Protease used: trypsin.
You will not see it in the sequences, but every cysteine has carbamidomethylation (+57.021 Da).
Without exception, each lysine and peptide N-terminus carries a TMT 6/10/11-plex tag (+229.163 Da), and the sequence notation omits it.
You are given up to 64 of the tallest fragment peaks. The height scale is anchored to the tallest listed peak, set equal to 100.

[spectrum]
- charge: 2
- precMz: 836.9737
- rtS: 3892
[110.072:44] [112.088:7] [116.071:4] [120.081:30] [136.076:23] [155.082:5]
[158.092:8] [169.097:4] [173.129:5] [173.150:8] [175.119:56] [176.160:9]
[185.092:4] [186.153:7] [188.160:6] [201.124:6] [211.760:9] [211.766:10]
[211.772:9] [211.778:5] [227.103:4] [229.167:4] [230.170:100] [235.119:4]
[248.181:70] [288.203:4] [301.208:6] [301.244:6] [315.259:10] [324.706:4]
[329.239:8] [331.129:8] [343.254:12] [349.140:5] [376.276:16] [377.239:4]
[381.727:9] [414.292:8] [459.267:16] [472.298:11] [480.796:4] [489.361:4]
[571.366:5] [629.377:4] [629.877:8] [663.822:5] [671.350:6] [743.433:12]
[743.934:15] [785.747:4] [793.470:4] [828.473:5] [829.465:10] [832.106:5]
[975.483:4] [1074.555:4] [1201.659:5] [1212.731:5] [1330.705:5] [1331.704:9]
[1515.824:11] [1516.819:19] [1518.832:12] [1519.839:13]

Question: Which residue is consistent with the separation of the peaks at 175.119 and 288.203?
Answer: That is a gap of 113.084, so it matches leucine or isoleucine (L/I) (residue mass 113.084).

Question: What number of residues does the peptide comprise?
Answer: 13 residues.

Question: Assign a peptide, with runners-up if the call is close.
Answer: IEVSGNISLENIR [99%]

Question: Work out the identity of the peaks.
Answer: 112.088 [imm(R-NH3)], 158.092 [y1-NH3], 175.119 [y1], 230.170 [intact tag], 288.203 [y2], 315.259 [a1], 343.254 [b1], 472.298 [b2], 571.366 [b3], 829.465 [b6], 1201.659 [y11], 1330.705 [y12]

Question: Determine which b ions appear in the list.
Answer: b1, b2, b3 and b6.

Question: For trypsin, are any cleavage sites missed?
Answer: None.

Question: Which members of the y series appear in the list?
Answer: y1, y2, y11 and y12.